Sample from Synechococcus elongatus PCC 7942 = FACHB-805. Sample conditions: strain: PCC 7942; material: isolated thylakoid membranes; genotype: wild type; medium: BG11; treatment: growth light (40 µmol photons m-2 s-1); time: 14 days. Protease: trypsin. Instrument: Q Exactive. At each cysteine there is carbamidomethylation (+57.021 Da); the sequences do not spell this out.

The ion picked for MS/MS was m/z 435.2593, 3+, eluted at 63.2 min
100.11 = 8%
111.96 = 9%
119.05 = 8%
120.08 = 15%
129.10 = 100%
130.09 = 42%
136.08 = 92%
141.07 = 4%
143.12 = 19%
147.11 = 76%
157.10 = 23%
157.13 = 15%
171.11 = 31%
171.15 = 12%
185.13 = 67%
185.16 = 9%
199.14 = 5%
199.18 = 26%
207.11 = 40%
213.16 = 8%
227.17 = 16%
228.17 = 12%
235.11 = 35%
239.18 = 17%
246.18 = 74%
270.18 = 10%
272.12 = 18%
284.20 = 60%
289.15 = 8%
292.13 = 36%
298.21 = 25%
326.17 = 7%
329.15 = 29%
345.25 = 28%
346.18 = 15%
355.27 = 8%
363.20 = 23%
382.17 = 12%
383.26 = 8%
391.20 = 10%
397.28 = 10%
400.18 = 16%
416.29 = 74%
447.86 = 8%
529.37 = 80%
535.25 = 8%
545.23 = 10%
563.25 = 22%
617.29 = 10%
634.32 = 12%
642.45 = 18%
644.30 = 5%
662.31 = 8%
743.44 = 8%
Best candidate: YAGVGDVIIAVVK
Probability: 0.99
Modifications: none
Intensity explained: 89%
Cleavages seen: 10 of 12
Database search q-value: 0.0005
Protein match: Large ribosomal subunit protein uL14 (rplN, Q31L17)
Protein's organism: Synechococcus elongatus
Observed mass: 1302.756 Da
Residues whose order the peaks leave open: Y1-A2, G5-D6
Peak identities:
m/z 147.11: y1
m/z 246.18: y2
m/z 345.25: y3
m/z 416.29: y4
m/z 529.37: y5
m/z 642.45: y6
m/z 235.11: b2
m/z 292.13: b3
m/z 391.20: b4
m/z 563.25: b6
m/z 662.31: b7
m/z 129.10: y1-H2O
m/z 130.09: y1-NH3
m/z 228.17: y2-H2O
m/z 545.23: b6-H2O
m/z 644.30: b7-H2O
m/z 207.11: a2
m/z 363.20: a4
m/z 535.25: a6
m/z 634.32: a7
m/z 143.12: internal-AV-CO
m/z 157.10: internal-GV
m/z 157.13: internal-IA-CO
m/z 171.11: internal-AV
m/z 171.15: internal-VV-CO
m/z 185.13: internal-IA
m/z 185.16: internal-VI-CO
m/z 199.14: internal-VV
m/z 199.18: internal-II-CO
m/z 213.16: internal-VI
m/z 227.17: internal-II
m/z 270.18: internal-AVV
m/z 272.12: internal-VGD
m/z 284.20: internal-IAV
m/z 298.21: internal-IIA
m/z 329.15: internal-GVGD
m/z 383.26: internal-IAVV
m/z 397.28: internal-VIIA
m/z 136.08: imm. Y